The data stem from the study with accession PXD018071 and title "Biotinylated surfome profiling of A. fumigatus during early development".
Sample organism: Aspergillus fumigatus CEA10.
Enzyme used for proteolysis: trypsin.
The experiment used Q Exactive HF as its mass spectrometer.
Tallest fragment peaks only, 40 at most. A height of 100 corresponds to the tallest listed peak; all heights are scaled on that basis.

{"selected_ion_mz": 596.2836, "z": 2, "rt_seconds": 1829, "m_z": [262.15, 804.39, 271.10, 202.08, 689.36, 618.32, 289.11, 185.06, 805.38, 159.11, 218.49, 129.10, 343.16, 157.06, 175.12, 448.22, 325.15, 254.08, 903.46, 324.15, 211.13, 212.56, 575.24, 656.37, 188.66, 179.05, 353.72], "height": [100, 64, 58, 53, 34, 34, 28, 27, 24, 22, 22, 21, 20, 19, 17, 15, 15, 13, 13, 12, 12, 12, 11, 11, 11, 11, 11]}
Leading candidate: SNSVDAGLADSR
P(correct): 0.99
Could also be: none
Formula: C46H78N16O21 | Calculated monoisotopic mass: 1190.5527 Da | Error: -0.1 ppm | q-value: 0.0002 | Protein: Uncharacterized protein (KXV57_008776, A0A8H4HK76) | Protein positions: 378-389 | Organism: Aspergillus fumigatus | Neutral mass: 1190.553 Da | Order not fixed by the main ion series: S1-N2, G7-L8, A9-D10
Peak annotations:
- y1, 175.12
- b2-NH3, 185.06
- b2, 202.08
- y2, 262.15
- b3-H2O, 271.10
- b3, 289.11
- VDAG internal, 343.16
- y4, 448.22
- y6, 618.32
- y7, 689.36
- y8, 804.39
- y9, 903.46